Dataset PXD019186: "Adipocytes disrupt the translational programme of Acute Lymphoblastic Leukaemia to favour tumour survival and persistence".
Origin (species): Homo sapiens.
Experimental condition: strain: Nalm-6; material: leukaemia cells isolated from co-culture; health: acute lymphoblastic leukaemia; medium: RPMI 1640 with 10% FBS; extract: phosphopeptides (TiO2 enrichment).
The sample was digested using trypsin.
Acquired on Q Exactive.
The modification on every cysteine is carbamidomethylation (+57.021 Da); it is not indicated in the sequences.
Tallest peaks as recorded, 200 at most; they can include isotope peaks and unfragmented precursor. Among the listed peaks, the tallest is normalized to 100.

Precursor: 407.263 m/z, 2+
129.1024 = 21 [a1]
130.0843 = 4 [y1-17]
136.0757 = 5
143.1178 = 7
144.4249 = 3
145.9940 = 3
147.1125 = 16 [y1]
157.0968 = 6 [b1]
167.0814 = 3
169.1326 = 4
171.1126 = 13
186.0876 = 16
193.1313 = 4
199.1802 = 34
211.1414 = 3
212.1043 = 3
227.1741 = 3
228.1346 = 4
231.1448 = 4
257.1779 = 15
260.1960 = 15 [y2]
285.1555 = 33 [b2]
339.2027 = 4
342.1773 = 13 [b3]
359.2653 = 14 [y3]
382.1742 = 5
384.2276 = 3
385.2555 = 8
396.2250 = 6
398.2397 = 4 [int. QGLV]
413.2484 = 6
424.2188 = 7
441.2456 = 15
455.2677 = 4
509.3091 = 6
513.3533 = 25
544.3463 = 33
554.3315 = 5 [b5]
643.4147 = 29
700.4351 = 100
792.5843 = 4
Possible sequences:
* (carb)-LQGLVLK | 85%
Calculated mass: 812.5120 Da
Explained intensity: 26%
Backbone bonds with an ion: 6 of 6
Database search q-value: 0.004
Protein match: Serine/threonine-protein kinase Nek9 (NEK9, Q8TD19)
Residues: 902-908
Neutral mass: 812.511 Da
Stretches of unproven order: none